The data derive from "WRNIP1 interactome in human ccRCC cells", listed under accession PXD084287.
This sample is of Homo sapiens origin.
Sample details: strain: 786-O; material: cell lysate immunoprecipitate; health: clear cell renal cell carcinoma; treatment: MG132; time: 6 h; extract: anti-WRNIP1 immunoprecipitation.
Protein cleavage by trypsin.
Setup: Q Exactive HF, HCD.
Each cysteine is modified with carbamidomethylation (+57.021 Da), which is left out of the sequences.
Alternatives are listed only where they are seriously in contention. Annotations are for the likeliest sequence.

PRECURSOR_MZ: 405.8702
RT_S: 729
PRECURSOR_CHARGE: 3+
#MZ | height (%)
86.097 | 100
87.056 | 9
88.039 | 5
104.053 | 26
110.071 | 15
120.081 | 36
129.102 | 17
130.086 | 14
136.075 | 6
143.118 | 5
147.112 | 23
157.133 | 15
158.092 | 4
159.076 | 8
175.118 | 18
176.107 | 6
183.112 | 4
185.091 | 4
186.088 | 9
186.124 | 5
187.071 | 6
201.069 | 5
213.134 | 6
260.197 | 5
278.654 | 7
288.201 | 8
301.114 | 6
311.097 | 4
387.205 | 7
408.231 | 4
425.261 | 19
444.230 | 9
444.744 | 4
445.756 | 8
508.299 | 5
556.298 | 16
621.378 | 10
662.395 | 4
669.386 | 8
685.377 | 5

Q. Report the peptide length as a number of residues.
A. A total of 10 residues.

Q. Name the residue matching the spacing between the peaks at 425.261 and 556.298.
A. gap=131.037; residue=methionine (M); residue mass=131.040

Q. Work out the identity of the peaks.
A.
y1	175.118
y2	288.201
y3	425.261
y3 2+	213.134
y4	556.298
y4 2+	278.654
y5	669.386
y1-NH3	158.092
y3-NH3	408.231
int(DA-CO)	159.076
int(AN)	186.088
int(DA)	187.071
int(DAN)	301.114
imm. L/I	86.097
imm. N	87.056
imm. D	88.039
imm. M	104.053
imm. H	110.071

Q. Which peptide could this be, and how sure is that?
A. {"M[Oxidation]DANVLMHLR": "near certain"}

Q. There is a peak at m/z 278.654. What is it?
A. Peak at m/z 278.654, assigned y4 2+: the last 4 residues (MHLR), charge 2+.

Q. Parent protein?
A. tRNA (guanine(27)-N(2))-dimethyltransferase (TRMT1L, Q7Z2T5), residues 356 to 365.

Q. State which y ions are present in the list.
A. y1, y2, y3, y4 and y5.

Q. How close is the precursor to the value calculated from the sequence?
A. Theoretical m/z = 405.8706, thus error = -1.0 ppm.